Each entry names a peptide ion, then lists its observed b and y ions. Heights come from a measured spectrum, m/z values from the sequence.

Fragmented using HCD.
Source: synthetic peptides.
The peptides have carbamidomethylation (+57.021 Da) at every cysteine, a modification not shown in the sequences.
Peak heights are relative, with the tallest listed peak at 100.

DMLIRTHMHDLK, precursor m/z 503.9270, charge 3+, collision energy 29
m/z 147.11 intensiteit 16 <y1+>
m/z 247.07 intensiteit 19 <b2+>
m/z 260.20 intensiteit 51 <y2+>
m/z 322.17 intensiteit 3 <y5++>
m/z 360.16 intensiteit 5 <b3+>
m/z 375.22 intensiteit 3 <y3+>
m/z 434.23 intensiteit 5 <b7++>
m/z 512.28 intensiteit 7 <y4+>
m/z 519.27 intensiteit 6 <y8++>
m/z 568.28 intensiteit 21 <b9++>
m/z 575.81 intensiteit 38 <y9++>
m/z 625.79 intensiteit 100 <b10++>
m/z 629.34 intensiteit 1 <b5+>
m/z 632.35 intensiteit 96 <y10++>
m/z 643.32 intensiteit 6 <y5+>
m/z 682.33 intensiteit 7 <b11++>
m/z 697.87 intensiteit 5 <y11++>
m/z 730.39 intensiteit 3 <b6+>
m/z 867.45 intensiteit 9 <b7+>
m/z 998.49 intensiteit 10 <b8+>

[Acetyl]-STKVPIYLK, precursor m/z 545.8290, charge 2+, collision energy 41
m/z 147.11 intensiteit 90 <y1+>
m/z 260.20 intensiteit 55 <y2+>
m/z 278.16 intensiteit 3 <b5++>
m/z 317.20 intensiteit 4 <y5++>
m/z 359.19 intensiteit 18 <b3+>
m/z 423.26 intensiteit 69 <y3+>
m/z 430.78 intensiteit 3 <y7++>
m/z 458.26 intensiteit 85 <b4+>
m/z 536.34 intensiteit 9 <y4+>
m/z 555.31 intensiteit 17 <b5+>
m/z 633.40 intensiteit 100 <y5+>
m/z 668.40 intensiteit 32 <b6+>
m/z 732.47 intensiteit 34 <y6+>
m/z 831.46 intensiteit 6 <b7+>
m/z 860.56 intensiteit 5 <y7+>

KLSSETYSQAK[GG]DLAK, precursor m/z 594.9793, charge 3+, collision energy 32
m/z 147.11 intensiteit 35 <y1+>
m/z 218.15 intensiteit 30 <y2+>
m/z 242.19 intensiteit 9 <b2+>
m/z 323.67 intensiteit 2 <b6++>
m/z 329.22 intensiteit 6 <b3+>
m/z 331.23 intensiteit 26 <y3+>
m/z 344.70 intensiteit 3 <y5++>
m/z 380.22 intensiteit 8 <y6++>
m/z 405.21 intensiteit 1 <b7++>
m/z 416.25 intensiteit 4 <b4+>
m/z 444.25 intensiteit 3 <y7++>
m/z 446.26 intensiteit 39 <y4+>
m/z 448.72 intensiteit 9 <b8++>
m/z 487.77 intensiteit 10 <y8++>
m/z 512.75 intensiteit 1 <b9++>
m/z 545.29 intensiteit 28 <b5+>
m/z 548.27 intensiteit 1 <b10++>
m/z 619.82 intensiteit 3 <y10++>
m/z 646.34 intensiteit 93 <b6+>
m/z 684.34 intensiteit 2 <y11++>
m/z 688.40 intensiteit 62 <y5+>
m/z 726.85 intensiteit 3 <b12++>
m/z 727.86 intensiteit 2 <y12++>
m/z 759.44 intensiteit 100 <y6+>
m/z 771.38 intensiteit 6 <y13++>
m/z 783.39 intensiteit 2 <b13++>
m/z 809.40 intensiteit 42 <b7+>
m/z 818.91 intensiteit 3 <b14++>
m/z 887.49 intensiteit 28 <y7+>
m/z 896.44 intensiteit 18 <b8+>
m/z 974.53 intensiteit 52 <y8+>
m/z 1024.49 intensiteit 8 <b9+>
m/z 1095.53 intensiteit 7 <b10+>
m/z 1137.59 intensiteit 9 <y9+>
m/z 1238.64 intensiteit 4 <y10+>

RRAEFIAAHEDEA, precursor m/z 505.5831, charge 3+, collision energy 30
m/z 219.10 intensiteit 8 <y2+>
m/z 257.15 intensiteit 12 <b4++>
m/z 334.12 intensiteit 8 <y3+>
m/z 387.22 intensiteit 4 <b6++>
m/z 422.74 intensiteit 19 <b7++>
m/z 458.26 intensiteit 88 <b8++>
m/z 463.17 intensiteit 4 <y4+>
m/z 513.29 intensiteit 15 <b4+>
m/z 526.79 intensiteit 100 <b9++>
m/z 591.31 intensiteit 42 <b10++>
m/z 600.23 intensiteit 4 <y5+>
m/z 648.83 intensiteit 46 <b11++>
m/z 713.35 intensiteit 8 <b12++>
m/z 742.30 intensiteit 4 <y7+>
m/z 915.52 intensiteit 8 <b8+>

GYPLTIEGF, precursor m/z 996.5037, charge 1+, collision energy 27
m/z 166.09 intensiteit 4 <y1+>
m/z 221.09 intensiteit 2 <b2+>
m/z 223.11 intensiteit 2 <y2+>
m/z 318.14 intensiteit 26 <b3+>
m/z 352.15 intensiteit 13 <y3+>
m/z 431.23 intensiteit 10 <b4+>
m/z 465.23 intensiteit 6 <y4+>
m/z 532.28 intensiteit 37 <b5+>
m/z 566.28 intensiteit 11 <y5+>
m/z 645.36 intensiteit 20 <b6+>
m/z 679.37 intensiteit 1 <y6+>
m/z 774.40 intensiteit 13 <b7+>
m/z 776.42 intensiteit 100 <y7+>
m/z 831.42 intensiteit 7 <b8+>
m/z 939.48 intensiteit 1 <y8+>

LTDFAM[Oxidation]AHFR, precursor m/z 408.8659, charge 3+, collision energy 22
m/z 175.12 intensiteit 5 <y1+>
m/z 215.14 intensiteit 20 <b2+>
m/z 322.19 intensiteit 10 <y2+>
m/z 330.17 intensiteit 2 <b3+>
m/z 339.16 intensiteit 5 <y5++>
m/z 374.68 intensiteit 21 <y6++>
m/z 448.22 intensiteit 44 <y7++>
m/z 459.25 intensiteit 11 <y3+>
m/z 505.73 intensiteit 100 <y8++>
m/z 530.28 intensiteit 16 <y4+>
m/z 556.25 intensiteit 90 <y9++>
m/z 677.32 intensiteit 11 <y5+>
m/z 748.36 intensiteit 14 <y6+>
m/z 895.42 intensiteit 4 <y7+>

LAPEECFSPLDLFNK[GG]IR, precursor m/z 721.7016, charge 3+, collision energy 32
m/z 175.12 intensiteit 24 <y1+>
m/z 185.13 intensiteit 17 <b2+>
m/z 288.20 intensiteit 20 <y2+>
m/z 396.23 intensiteit 14 <y5++>
m/z 452.77 intensiteit 6 <y6++>
m/z 530.34 intensiteit 22 <y3+>
m/z 615.35 intensiteit 18 <y9++>
m/z 644.38 intensiteit 90 <y4+>
m/z 658.87 intensiteit 6 <y10++>
m/z 791.45 intensiteit 100 <y5+>
m/z 876.94 intensiteit 6 <y13++>
m/z 904.54 intensiteit 55 <y6+>
m/z 934.40 intensiteit 6 <b8+>
m/z 989.99 intensiteit 21 <y15++>
m/z 1019.56 intensiteit 75 <y7+>
m/z 1132.65 intensiteit 12 <y8+>
m/z 1229.70 intensiteit 50 <y9+>
m/z 1259.56 intensiteit 7 <b11+>
m/z 1316.73 intensiteit 24 <y10+>
m/z 1463.80 intensiteit 9 <y11+>

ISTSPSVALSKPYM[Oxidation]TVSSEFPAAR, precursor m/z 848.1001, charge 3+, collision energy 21
m/z 201.12 intensiteit 23 <b2+>
m/z 389.20 intensiteit 23 <b4+>
m/z 414.25 intensiteit 15 <y4+>
m/z 561.31 intensiteit 15 <y5+>
m/z 672.36 intensiteit 8 <b7+>
m/z 736.35 intensiteit 15 <y13++>
m/z 777.39 intensiteit 15 <y7+>
m/z 800.40 intensiteit 15 <y14++>
m/z 839.94 intensiteit 15 <b16++>
m/z 843.91 intensiteit 23 <y15++>
m/z 864.42 intensiteit 54 <y8+>
m/z 900.45 intensiteit 23 <y16++>
m/z 935.97 intensiteit 54 <y17++>
m/z 1029.02 intensiteit 8 <y19++>
m/z 1077.55 intensiteit 100 <y20++>
m/z 1121.06 intensiteit 15 <y21++>
m/z 1171.59 intensiteit 23 <y22++>
m/z 1215.10 intensiteit 8 <y23++>

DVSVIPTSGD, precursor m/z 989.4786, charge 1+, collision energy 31
m/z 134.04 intensiteit 1 <y1+>
m/z 191.07 intensiteit 2 <y2+>
m/z 215.10 intensiteit 16 <b2+>
m/z 278.10 intensiteit 12 <y3+>
m/z 302.13 intensiteit 20 <b3+>
m/z 379.15 intensiteit 10 <y4+>
m/z 401.20 intensiteit 17 <b4+>
m/z 476.20 intensiteit 100 <y5+>
m/z 514.29 intensiteit 3 <b5+>
m/z 589.28 intensiteit 12 <y6+>

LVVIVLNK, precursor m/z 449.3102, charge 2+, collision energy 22
m/z 213.16 intensiteit 57 <b2+>
m/z 261.16 intensiteit 4 <y2+>
m/z 312.23 intensiteit 11 <b3+>
m/z 343.23 intensiteit 7 <y6++>
m/z 374.24 intensiteit 6 <y3+>
m/z 392.77 intensiteit 1 <y7++>
m/z 425.31 intensiteit 3 <b4+>
m/z 473.31 intensiteit 14 <y4+>
m/z 524.38 intensiteit 1 <b5+>
m/z 586.39 intensiteit 24 <y5+>
m/z 685.46 intensiteit 100 <y6+>
m/z 784.53 intensiteit 6 <y7+>

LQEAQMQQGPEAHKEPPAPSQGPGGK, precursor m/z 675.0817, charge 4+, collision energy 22
m/z 242.15 intensiteit 43 <b2+>
m/z 364.19 intensiteit 19 <y8++>
m/z 371.19 intensiteit 10 <b3+>
m/z 496.76 intensiteit 19 <y11++>
m/z 570.29 intensiteit 5 <b5+>
m/z 580.96 intensiteit 5 <y18+++>
m/z 657.65 intensiteit 10 <b18+++>
m/z 666.33 intensiteit 14 <y20+++>
m/z 710.01 intensiteit 10 <y21+++>
m/z 727.37 intensiteit 14 <y8+>
m/z 752.70 intensiteit 10 <y22+++>
m/z 776.38 intensiteit 24 <y23+++>
m/z 819.39 intensiteit 100 <y24+++>
m/z 842.43 intensiteit 5 <y17++>
m/z 853.40 intensiteit 5 <b15++>
m/z 870.94 intensiteit 10 <y18++>
m/z 985.97 intensiteit 10 <b18++>

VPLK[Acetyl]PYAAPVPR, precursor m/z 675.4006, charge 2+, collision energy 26
m/z 197.13 intensiteit 6 <b2+>
m/z 272.17 intensiteit 2 <y2+>
m/z 310.21 intensiteit 4 <b3+>
m/z 435.75 intensiteit 3 <y8++>
m/z 468.29 intensiteit 4 <y4+>
m/z 480.32 intensiteit 41 <b4+>
m/z 520.80 intensiteit 11 <y9++>
m/z 539.33 intensiteit 4 <y5+>
m/z 577.34 intensiteit 2 <y10++>
m/z 610.37 intensiteit 3 <y6+>
m/z 625.87 intensiteit 56 <y11++>
m/z 773.43 intensiteit 3 <y7+>
m/z 811.47 intensiteit 2 <b7+>
m/z 870.48 intensiteit 100 <y8+>
m/z 882.51 intensiteit 2 <b8+>
m/z 1040.59 intensiteit 8 <y9+>
m/z 1078.63 intensiteit 2 <b10+>
m/z 1153.67 intensiteit 8 <y10+>
m/z 1250.73 intensiteit 1 <y11+>

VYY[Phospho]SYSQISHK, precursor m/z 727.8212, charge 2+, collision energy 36
m/z 147.11 intensiteit 20 <y1+>
m/z 263.14 intensiteit 69 <b2+>
m/z 284.17 intensiteit 59 <y2+>
m/z 371.20 intensiteit 100 <y3+>
m/z 484.29 intensiteit 33 <y4+>
m/z 506.17 intensiteit 46 <b3+>
m/z 593.20 intensiteit 15 <b4+>
m/z 612.35 intensiteit 14 <y5+>
m/z 678.29 intensiteit 19 <y10++>
m/z 699.38 intensiteit 72 <y6+>
m/z 862.44 intensiteit 37 <y7+>
m/z 949.47 intensiteit 98 <y8+>
m/z 1192.50 intensiteit 76 <y9+>
m/z 1355.57 intensiteit 10 <y10+>

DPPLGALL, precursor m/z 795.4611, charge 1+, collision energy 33
m/z 213.09 intensiteit 54 <b2+>
m/z 310.14 intensiteit 84 <b3+>
m/z 423.22 intensiteit 27 <b4+>
m/z 480.25 intensiteit 25 <b5+>
m/z 551.28 intensiteit 100 <b6+>
m/z 583.38 intensiteit 46 <y6+>
m/z 664.37 intensiteit 63 <b7+>
m/z 680.43 intensiteit 40 <y7+>